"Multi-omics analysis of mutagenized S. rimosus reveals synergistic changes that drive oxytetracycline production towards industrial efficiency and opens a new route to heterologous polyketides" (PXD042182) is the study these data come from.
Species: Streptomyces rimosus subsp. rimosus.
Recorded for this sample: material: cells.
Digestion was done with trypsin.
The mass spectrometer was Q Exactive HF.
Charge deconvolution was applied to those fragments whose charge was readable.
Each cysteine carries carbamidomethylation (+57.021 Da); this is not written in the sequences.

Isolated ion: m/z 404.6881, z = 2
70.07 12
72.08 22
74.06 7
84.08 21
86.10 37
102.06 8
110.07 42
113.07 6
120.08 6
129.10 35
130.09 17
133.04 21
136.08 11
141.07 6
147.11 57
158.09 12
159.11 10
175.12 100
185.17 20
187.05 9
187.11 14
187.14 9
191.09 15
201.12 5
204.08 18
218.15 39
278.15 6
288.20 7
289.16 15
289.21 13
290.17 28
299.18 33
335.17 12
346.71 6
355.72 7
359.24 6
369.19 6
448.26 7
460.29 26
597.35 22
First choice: CAELGMK
Conf.: 95%
Alternative assignments: none found
Modifications: only the fixed ones | Chemical formula: C32H57N9O11S2 | Theoretical neutral mass: 807.3619 Da | Error: -0.3 ppm | Bonds covered: 4 of 6 | Protein match: D-lactate dehydrogenase (ldhA, A0ABY3Z962) | Protein's organism: Streptomyces rimosus | Observed mass: 807.362 Da | Order taken from the database: C1-E3
Interpreted peaks: 147.11 is y1, 86.10 is imm(L/I), 129.10 is y1-18, 133.04 is a1, 84.08 is imm(K-17), 204.08 is a2, 130.09 is y1-17, 335.17 is y3, 102.06 is imm(E), 448.26 is y4, 278.15 is y2